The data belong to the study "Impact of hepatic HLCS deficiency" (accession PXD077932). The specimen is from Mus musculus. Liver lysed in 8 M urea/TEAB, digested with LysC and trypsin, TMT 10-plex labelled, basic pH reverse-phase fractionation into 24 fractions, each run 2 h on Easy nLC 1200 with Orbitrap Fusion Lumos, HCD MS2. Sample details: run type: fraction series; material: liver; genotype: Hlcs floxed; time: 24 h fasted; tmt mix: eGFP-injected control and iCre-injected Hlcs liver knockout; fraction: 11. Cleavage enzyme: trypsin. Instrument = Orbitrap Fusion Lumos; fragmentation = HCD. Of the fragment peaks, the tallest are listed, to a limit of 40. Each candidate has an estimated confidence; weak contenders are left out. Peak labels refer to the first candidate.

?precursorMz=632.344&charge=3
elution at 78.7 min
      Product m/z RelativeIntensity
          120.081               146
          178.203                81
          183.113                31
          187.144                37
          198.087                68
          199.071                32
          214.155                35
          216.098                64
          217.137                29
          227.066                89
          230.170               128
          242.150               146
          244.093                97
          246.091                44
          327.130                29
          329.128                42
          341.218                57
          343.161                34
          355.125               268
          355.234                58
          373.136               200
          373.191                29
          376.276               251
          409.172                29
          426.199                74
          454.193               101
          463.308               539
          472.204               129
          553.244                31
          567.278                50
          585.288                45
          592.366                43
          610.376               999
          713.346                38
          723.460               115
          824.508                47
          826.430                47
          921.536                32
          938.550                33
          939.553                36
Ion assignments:
y1 376.28
y2 463.31
y3 610.38
y4 723.46
y5 824.51
y6 938.55
b3 373.14
b4 472.20
b5 585.29
b6 713.35
b7 826.43
y3-H2O 592.37
b2-H2O 227.07
b3-H2O 355.13
b4-H2O 454.19
b5-H2O 567.28
int NT-H2O 198.09
int IQ-CO 214.16
int NT 216.10
int IQ 242.15
int DQ 244.09
int MN 246.09
int QVI 341.22
int DQV 343.16
int IQL 355.23
int QLM 373.19
F immonium 120.08
whole tag 230.17
y6 iso1 939.55
Proposed peptide: EDQVIQLMNTIFSK[TMT6plex]
Probability correct: 99%
Formula: C81[13C]4H140N19[15N]O26S; Monoisotopic mass: 1894.0073 Da; Bonds covered: 11 of 13; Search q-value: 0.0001; Protein: Dolichyl-diphosphooligosaccharide--protein glycosyltransferase subunit 2 (Rpn2, Q9DBG6); Precursor neutral mass: 1894.010 Da; Order taken from the database: E1-Q3